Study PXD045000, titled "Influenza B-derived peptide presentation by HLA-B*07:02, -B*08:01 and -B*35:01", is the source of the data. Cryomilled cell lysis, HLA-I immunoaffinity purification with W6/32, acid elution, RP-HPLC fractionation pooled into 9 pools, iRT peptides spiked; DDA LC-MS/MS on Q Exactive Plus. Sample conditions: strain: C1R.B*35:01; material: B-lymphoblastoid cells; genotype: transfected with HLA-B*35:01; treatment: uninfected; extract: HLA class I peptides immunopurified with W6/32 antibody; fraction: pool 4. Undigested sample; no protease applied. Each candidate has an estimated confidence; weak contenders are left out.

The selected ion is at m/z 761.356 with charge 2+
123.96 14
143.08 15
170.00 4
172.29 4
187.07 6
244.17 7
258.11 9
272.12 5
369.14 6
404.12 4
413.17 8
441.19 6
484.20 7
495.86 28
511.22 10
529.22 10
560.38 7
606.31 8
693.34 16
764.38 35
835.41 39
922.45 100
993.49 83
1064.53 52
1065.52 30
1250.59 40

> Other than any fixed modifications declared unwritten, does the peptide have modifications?
None.

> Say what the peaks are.
143.08 b2; 187.07 internal EG; 244.17 y2; 258.11 internal AEG; 272.12 b3; 511.22 b6-H2O; 529.22 b6; 606.31 y6; 693.34 y7; 764.38 y8; 835.41 y9; 922.45 y10; 993.49 y11; 1064.53 y12; 1250.59 y14

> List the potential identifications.
AAEGEAASAASSTSSPK
Probability correct: 99%

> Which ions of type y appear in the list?
y2, y6, y7, y8, y9, y10, y11, y12 and y14.

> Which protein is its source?
Myristoylated alanine-rich C-kinase substrate (MARCKS, P29966), residues 121 to 137.